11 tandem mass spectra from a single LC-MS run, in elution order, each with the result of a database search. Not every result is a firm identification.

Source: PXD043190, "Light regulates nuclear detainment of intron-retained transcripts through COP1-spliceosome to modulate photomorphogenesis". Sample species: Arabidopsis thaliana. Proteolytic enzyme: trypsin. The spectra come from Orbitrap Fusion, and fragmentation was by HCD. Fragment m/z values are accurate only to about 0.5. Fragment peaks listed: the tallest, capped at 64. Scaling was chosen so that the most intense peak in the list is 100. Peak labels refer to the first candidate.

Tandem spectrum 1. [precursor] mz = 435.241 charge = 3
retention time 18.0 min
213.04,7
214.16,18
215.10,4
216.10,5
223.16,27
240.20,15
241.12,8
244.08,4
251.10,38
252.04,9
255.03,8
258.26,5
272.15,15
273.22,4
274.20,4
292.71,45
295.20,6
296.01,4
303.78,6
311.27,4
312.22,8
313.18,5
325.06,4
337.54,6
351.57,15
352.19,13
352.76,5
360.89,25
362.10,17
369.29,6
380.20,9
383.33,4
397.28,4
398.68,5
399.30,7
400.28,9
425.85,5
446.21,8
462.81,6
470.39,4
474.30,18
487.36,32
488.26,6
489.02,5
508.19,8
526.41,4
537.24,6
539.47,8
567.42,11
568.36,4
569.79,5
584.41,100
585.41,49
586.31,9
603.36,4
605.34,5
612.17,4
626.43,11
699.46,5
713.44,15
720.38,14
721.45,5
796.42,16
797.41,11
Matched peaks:
ion	m/z
y2	272.15
y3	400.28
y4	487.36
y5	584.41
y5++	292.71
y6	699.46
y7	796.42
y8++	462.81
b2	251.10
b3	380.20
b5	605.34
b6	720.38
b6++	360.89
a2	223.16
y4 M+1	488.26
y5 M+1	585.41
b6 M+1	721.45
y7 M+1	797.41
Peptide: HLEKPDPSKPR
Reliability: secure
Formula: C57H94N18O17; Order not shown by the fragments: H1-L2, P10-R11

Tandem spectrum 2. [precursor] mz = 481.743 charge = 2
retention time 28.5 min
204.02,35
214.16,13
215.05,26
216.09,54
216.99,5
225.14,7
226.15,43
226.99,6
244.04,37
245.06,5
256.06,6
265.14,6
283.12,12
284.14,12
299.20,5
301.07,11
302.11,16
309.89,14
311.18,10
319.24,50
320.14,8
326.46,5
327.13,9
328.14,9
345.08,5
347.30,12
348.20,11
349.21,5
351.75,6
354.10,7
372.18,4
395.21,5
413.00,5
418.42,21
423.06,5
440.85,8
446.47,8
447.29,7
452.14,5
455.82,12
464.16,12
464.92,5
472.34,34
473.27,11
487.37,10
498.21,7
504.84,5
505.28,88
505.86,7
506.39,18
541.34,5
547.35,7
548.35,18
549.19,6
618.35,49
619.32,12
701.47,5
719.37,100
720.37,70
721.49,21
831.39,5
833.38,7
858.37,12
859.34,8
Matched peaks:
ion	m/z
y2	204.02
y3	319.24
y4	418.42
y5	505.28
y6	618.35
y6++	309.89
y7	719.37
b2	244.04
b3	345.08
y3-NH3	302.11
y7-H2O	701.47
y8-NH3	831.39
b2-H2O	226.15
b3-H2O	327.13
a2	216.09
precursor-H2O++	472.34
y6 M+1	619.32
Peptide: NETISVDGK
Reliability: secure
Formula: C39H67N11O17; Order not shown by the fragments: N1-E2, G8-K9

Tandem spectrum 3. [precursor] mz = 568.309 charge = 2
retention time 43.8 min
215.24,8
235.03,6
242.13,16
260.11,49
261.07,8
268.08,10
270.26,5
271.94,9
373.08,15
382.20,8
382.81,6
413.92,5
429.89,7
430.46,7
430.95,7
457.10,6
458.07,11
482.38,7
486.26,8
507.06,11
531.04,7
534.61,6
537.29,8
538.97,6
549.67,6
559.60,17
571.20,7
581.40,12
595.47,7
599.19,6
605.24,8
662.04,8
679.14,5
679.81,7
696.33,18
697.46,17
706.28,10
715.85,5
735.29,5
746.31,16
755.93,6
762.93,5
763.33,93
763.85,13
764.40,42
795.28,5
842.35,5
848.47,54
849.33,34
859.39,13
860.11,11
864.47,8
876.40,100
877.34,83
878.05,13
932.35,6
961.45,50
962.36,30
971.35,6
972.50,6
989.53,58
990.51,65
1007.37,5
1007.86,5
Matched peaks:
ion	m/z
y2	260.11
y8	864.47
b4	458.07
b5	605.24
b6	706.28
b7	763.33
b7++	382.20
b8	876.40
b9	989.53
y2-H2O	242.13
b7-NH3	746.31
b8-NH3	859.39
a7	735.29
precursor-H2O++	559.60
Peptide: RDGEFTGLLK
Reliability: secure
Formula: C50H82N14O16; Order not shown by the fragments: R1-D2, G3-E4

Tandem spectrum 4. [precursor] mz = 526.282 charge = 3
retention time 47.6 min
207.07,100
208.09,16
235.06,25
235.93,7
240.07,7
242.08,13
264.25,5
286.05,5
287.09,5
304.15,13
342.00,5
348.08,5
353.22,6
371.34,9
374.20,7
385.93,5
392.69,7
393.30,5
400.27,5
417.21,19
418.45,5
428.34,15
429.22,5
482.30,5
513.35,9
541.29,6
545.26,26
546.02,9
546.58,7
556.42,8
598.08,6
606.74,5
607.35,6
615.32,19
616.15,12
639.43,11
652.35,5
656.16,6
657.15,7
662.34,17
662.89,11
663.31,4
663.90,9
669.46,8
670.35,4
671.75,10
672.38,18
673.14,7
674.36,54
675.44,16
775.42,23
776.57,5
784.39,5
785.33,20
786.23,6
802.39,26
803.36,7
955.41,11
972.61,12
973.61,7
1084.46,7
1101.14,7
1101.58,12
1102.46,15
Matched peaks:
ion	m/z
y2	304.15
y3	417.21
y4	545.26
y5	674.36
y6	802.39
y8	972.61
y9	1101.58
y10++	615.32
y11++	671.75
b2	235.06
b3	348.08
b6	662.34
b7	775.42
y2-H2O	286.05
y2-NH3	287.09
y3-NH3	400.27
y6-H2O	784.39
y6-NH3	785.33
y6-H2O++	392.69
y11-H2O++	662.89
a2	207.07
y5 M+1	675.44
b7 M+1	776.57
y6-NH3 M+1	786.23
y6 M+1	803.36
y8 M+1	973.61
Peptide: SFLKEGIQEQLER
Reliability: secure
Formula: C69H113N19O23; Protein's organism: Arabidopsis thaliana; Order not shown by the fragments: S1-F2, E12-R13

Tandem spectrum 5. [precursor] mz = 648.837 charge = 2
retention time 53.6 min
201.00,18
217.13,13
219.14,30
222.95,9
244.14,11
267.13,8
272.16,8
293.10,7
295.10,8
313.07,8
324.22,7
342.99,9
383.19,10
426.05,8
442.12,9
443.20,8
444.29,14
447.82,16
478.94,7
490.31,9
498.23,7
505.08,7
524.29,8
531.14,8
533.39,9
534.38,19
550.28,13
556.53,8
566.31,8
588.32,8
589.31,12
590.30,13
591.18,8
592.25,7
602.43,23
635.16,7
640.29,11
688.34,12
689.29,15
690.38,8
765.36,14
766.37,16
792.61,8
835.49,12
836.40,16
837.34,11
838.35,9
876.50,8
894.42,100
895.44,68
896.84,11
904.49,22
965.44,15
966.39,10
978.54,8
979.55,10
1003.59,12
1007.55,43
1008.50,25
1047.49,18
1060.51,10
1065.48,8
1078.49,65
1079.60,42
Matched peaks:
ion	m/z
y2	219.14
y7	766.37
b4	444.29
b5	531.14
b6	602.43
b7	765.36
b8	894.42
b8++	447.82
b9	1007.55
b10	1078.49
y3-H2O	272.16
b8-H2O	876.50
b10-H2O	1060.51
a9	979.55
b8 M+1	895.44
b9 M+1	1008.50
b10 M+1	1079.60
Peptide: KLSDSAYEIALS
Reliability: secure
Formula: C57H93N13O21; Order not shown by the fragments: K1-D4, L11-S12

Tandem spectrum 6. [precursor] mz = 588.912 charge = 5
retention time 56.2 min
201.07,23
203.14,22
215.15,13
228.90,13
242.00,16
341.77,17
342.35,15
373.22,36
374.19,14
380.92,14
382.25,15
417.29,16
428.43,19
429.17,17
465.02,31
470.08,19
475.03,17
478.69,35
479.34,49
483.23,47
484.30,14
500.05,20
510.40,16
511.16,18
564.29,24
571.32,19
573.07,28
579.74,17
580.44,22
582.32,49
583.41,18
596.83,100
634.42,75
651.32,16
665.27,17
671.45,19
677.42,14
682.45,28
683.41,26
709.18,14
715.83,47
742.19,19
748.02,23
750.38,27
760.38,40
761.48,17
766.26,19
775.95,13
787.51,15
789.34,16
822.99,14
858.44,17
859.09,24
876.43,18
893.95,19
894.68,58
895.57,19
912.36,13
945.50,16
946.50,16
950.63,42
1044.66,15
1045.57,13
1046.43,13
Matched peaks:
ion	m/z
y3	373.22
y6	682.45
y10++	580.44
y14++	822.99
y16+++	596.83
y17++	950.63
y17+++	634.42
y19+++	715.83
b3	382.25
b4	483.23
b5	582.32
b6++	342.35
b8	912.36
b5-H2O	564.29
b4 M+1	484.30
b5 M+1	583.41
Peptide: HDETVTNDEIAADLKEHVIKPVIPEK
Reliability: secure
Formula: C129H210N34O44; Protein's organism: Arabidopsis thaliana; Order not shown by the fragments: H1-E3, D13-E16, H17-K20, P21-I23, P24-K26

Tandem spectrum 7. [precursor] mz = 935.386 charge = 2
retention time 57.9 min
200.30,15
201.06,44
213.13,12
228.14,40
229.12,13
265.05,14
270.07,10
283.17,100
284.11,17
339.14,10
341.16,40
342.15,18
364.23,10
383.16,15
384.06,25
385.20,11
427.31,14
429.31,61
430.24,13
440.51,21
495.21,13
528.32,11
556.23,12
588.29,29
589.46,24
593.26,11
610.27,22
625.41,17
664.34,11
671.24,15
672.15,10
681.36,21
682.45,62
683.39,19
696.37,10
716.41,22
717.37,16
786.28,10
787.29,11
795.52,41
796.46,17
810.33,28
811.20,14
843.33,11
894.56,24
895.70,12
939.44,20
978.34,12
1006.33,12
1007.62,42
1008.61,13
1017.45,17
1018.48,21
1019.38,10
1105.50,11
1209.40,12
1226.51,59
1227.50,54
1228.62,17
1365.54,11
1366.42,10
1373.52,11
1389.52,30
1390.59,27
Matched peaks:
ion	m/z
y2	283.17
b2	213.13
b3	270.07
b4	384.06
b6	610.27
b7	681.36
b8	810.33
b9	939.44
b12	1226.51
y3-H2O	364.23
b6-NH3	593.26
b7-NH3	664.34
b12-NH3	1209.40
y12 or b13	1389.52
b8 M+1	811.20
b12 M+1	1227.50
Peptide: DPGNPEAEEDDGYVVTY
Reliability: secure
Formula: C80H112N18O34; Order not shown by the fragments: D1-P2, P5-E6, D10-G12, Y13-V15, T16-Y17

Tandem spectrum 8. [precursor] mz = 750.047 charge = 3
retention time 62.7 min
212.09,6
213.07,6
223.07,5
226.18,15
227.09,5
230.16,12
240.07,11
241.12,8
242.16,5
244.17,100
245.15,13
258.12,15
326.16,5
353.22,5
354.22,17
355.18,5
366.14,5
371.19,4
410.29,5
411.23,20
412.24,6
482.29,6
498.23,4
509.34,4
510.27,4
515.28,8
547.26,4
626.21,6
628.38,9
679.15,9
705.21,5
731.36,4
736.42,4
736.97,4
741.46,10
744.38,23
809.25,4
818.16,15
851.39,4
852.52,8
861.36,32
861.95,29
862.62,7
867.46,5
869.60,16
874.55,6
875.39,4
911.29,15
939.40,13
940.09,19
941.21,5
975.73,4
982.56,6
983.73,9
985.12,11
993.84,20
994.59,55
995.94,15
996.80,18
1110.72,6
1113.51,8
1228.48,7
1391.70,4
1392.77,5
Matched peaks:
ion	m/z
y2	244.17
y4	515.28
y5	628.38
y6	741.46
y7	869.60
y8	982.56
y9	1110.72
y11++	679.15
y12++	736.42
y13++	818.16
y14++	861.36
y15++	911.29
y16++	939.40
y17++	995.94
b2	258.12
b3	371.19
b15++	867.46
y2-H2O	226.18
y4-NH3	498.23
b2-H2O	240.07
b3-H2O	353.22
b3-NH3	354.22
b4-H2O	410.29
b4-NH3	411.23
b5-H2O	509.34
a2	230.16
y7-NH3 or y14-H2O++	852.52
precursor-H2O+++	744.38
b3-NH3 M+1	355.18
b4-NH3 M+1	412.24
Peptide: QELGVSYDMDQIQLIRDPK
Reliability: secure
Formula: C97H158N26O33S; Order not shown by the fragments: Q1-E2, M9-D10, R16-D17, P18-K19

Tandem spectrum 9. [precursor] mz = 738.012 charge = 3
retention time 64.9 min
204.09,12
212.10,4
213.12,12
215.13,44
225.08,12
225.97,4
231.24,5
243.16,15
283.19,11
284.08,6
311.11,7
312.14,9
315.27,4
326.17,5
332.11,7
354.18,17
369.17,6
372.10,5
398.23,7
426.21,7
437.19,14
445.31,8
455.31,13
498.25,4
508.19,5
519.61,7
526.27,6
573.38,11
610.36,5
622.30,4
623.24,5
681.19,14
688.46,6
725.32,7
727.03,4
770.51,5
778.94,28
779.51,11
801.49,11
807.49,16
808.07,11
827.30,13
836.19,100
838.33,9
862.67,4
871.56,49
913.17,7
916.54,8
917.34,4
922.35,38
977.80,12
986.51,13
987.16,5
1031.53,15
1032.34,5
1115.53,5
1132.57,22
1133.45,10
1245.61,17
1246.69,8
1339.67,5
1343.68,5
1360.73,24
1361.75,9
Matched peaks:
ion	m/z
y3	332.11
y14++	778.94
y15++	827.30
b4	445.31
b8	871.56
b11	1245.61
y2-H2O	243.16
b2-H2O	212.10
b2-NH3	213.12
b7-NH3	725.32
b11 M+1	1246.69
Peptide: DNTNLPSERSMTQNGYAAIE at M+1
Reliability: favoured

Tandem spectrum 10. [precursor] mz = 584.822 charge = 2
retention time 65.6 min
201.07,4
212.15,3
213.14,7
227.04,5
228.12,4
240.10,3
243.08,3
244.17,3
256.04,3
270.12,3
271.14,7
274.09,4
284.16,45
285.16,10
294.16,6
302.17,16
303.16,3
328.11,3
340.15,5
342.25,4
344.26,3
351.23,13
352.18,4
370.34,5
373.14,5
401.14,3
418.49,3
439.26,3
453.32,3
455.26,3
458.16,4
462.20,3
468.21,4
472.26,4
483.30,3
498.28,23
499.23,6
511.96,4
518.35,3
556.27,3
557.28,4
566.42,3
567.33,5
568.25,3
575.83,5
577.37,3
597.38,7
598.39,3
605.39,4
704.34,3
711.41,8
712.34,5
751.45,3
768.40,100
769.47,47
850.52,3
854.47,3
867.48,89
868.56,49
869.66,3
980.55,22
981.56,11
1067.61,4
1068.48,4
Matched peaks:
ion	m/z
y3	302.17
y4	401.14
y8	769.47
b7	768.40
b8	867.48
b4-H2O	439.26
b2-NH3 or y3-H2O	284.16
Peptide: WNVGLVVVGPE
Reliability: probable
Formula: C55H85N13O15; Order not shown by the fragments: W1-V3, G4-V7, G9-E11

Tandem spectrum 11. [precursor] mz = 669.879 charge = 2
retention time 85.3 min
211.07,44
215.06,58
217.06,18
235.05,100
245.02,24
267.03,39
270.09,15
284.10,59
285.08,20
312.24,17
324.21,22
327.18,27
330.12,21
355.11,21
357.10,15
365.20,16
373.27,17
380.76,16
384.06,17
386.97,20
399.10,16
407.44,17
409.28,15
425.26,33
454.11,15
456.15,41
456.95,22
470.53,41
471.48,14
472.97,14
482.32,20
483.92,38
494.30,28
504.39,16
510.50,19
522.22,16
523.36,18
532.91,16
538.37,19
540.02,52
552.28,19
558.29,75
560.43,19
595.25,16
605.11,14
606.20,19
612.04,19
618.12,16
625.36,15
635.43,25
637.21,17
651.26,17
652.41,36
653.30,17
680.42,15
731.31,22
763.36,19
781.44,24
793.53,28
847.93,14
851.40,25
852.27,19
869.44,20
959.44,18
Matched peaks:
ion	m/z
y2	235.05
y5	558.29
y8	869.44
b3	284.10
b4	355.11
b8	781.44
y2-H2O	217.06
y3-H2O	330.12
b8-H2O	763.36
a4	327.18
Peptide: GLLADPTLPLLTD
Reliability: outside chance